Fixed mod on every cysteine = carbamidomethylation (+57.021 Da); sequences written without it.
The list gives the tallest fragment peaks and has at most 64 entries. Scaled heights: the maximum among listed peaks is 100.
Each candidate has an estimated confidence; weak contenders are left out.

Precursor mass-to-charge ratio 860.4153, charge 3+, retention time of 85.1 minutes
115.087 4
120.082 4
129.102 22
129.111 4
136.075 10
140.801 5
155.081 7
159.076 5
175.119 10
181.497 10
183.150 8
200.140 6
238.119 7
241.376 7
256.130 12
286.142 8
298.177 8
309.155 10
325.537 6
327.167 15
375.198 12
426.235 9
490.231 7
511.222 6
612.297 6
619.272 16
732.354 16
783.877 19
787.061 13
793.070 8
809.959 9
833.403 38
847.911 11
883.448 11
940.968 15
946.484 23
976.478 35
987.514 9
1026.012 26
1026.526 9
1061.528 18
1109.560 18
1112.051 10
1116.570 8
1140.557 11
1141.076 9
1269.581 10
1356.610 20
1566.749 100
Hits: {"DSPGTAVADAKPLSCYLTLEDAER": 0.99}
Elemental formula: C109H175N29O41S
Precursor mass error: +0.8 ppm
Explained intensity: 76%
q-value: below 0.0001
Taxon: Toxoplasma gondii
Observed mass: 2578.224 Da
What each peak is:
115.087 4 unassigned
120.082 4 unassigned
129.102 22 unassigned
129.111 4 unassigned
136.075 10 imm Y
140.801 5 unassigned
155.081 7 internal-PG
159.076 5 internal-GT
175.119 10 y1
181.497 10 unassigned
183.150 8 unassigned
200.140 6 internal-AK
238.119 7 internal-PGT-H2O
241.376 7 unassigned
256.130 12 internal-PGT
286.142 8 internal-VAD
298.177 8 internal-PLS
309.155 10 unassigned
325.537 6 unassigned
327.167 15 internal-PGTA
375.198 12 y3
426.235 9 internal-PGTAV
490.231 7 y4
511.222 6 b6-H2O
612.297 6 unassigned
619.272 16 y5
732.354 16 y6
783.877 19 y13²⁺
787.061 13 unassigned
793.070 8 unassigned
809.959 9 unassigned
833.403 38 y7
847.911 11 unassigned
883.448 11 y15²⁺
940.968 15 y16²⁺
946.484 23 y8
976.478 35 y17²⁺
987.514 9 unassigned
1026.012 26 y18²⁺
1026.526 9 unassigned
1061.528 18 y19²⁺
1109.560 18 y9
1112.051 10 y20²⁺
1116.570 8 unassigned
1140.557 11 y21²⁺
1141.076 9 unassigned
1269.581 10 y10
1356.610 20 y11
1566.749 100 y13

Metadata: The sample is from Toxoplasma gondii ME49. Sample details: strain: ME49; extract: in-gel tryptic digest. Proteolysis: trypsin. Data acquired on Orbitrap Eclipse.